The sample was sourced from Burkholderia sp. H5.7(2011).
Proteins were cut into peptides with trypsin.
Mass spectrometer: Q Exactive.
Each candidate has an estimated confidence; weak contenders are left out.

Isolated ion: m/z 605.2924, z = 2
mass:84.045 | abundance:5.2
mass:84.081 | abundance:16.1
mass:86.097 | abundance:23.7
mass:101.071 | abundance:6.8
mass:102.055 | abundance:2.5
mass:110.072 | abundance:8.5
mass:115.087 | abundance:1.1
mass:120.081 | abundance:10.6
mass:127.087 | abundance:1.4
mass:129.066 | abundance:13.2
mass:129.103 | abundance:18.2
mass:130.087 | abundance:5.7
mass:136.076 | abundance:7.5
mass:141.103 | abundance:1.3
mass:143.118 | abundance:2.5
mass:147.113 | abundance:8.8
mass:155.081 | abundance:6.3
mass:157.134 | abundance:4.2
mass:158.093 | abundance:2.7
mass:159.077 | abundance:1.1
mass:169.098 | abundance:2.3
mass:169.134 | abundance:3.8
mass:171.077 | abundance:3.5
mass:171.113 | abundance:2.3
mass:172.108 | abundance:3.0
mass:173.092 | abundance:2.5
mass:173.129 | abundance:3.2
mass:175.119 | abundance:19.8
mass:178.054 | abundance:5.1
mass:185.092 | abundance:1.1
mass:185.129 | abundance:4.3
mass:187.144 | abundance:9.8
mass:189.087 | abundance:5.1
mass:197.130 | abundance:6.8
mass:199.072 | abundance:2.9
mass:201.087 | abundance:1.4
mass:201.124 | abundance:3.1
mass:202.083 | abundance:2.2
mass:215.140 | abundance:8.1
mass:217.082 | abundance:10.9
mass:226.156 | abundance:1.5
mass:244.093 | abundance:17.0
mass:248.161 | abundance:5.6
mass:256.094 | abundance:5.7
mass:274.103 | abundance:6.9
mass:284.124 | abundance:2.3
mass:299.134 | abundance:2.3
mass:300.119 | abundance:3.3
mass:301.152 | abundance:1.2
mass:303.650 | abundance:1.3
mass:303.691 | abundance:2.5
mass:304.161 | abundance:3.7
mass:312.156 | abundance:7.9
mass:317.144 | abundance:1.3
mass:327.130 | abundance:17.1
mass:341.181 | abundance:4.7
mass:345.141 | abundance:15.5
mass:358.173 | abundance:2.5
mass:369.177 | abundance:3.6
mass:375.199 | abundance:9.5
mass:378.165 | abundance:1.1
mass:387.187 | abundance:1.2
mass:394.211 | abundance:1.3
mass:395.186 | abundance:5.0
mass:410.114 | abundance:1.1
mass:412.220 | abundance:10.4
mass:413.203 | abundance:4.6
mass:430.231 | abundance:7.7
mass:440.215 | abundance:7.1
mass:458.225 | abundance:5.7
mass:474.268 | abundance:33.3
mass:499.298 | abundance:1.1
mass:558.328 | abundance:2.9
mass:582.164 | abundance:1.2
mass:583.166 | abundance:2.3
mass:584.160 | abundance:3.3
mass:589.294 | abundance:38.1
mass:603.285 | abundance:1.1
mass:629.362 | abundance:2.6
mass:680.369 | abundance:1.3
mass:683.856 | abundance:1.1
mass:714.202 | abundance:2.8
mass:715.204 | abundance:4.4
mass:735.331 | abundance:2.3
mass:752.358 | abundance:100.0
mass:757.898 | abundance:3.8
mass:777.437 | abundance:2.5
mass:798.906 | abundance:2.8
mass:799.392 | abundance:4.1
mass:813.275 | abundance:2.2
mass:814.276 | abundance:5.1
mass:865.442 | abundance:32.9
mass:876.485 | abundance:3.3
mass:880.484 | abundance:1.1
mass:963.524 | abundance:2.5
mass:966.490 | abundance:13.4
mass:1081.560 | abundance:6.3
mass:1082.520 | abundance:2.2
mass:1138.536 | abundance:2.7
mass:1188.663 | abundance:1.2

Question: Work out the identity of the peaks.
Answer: {"175.119": "y1+ +R", "304.161": "y2+ +E", "375.199": "y3+ +A", "474.268": "y4+ +V", "589.294": "y5+ +D", "752.358": "y6+ +Y", "865.442": "y7+ +L", "966.490": "y8+ +T", "1138.536": "y10+ +GD", "129.066": "b2+ +AG", "244.093": "b3+ +D", "345.141": "b4+ +T", "458.225": "b5+ +L", "158.093": "y1-NH3+", "358.173": "y3-NH3+", "735.331": "y6-NH3+", "327.130": "b4-H2O+", "440.215": "b5-H2O+", "101.071": "a2+", "317.144": "a4+", "430.231": "a5+", "143.118": "int(VA-CO)", "171.113": "int(VA)", "173.092": "int(AE-CO)", "187.144": "int(TL-CO)", "189.087": "int(DT-CO)", "197.130": "int(TL-H2O)", "199.072": "int(DT-H2O)", "201.087": "int(AE)", "215.140": "int(TL)", "217.082": "int(DT)", "256.094": "int(GDT-H2O)", "274.103": "int(GDT)", "378.165": "int(YDV)", "387.187": "int(GDTL)", "84.045": "imm E-H2O", "86.097": "imm L/I", "102.055": "imm E", "136.076": "imm Y"}

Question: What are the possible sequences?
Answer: AGDTLYDVAER
Confidence: 99%

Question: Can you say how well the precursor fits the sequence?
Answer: Taking 605.2909 as the calculated m/z, the error equals +2.4 ppm.

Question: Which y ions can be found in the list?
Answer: y1, y2, y3, y4, y5, y6, y7, y8 and y10.

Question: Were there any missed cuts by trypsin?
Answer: None present.

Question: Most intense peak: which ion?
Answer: m/z 752.358 = y6+; the last 6 residues (YDVAER), charge 1+.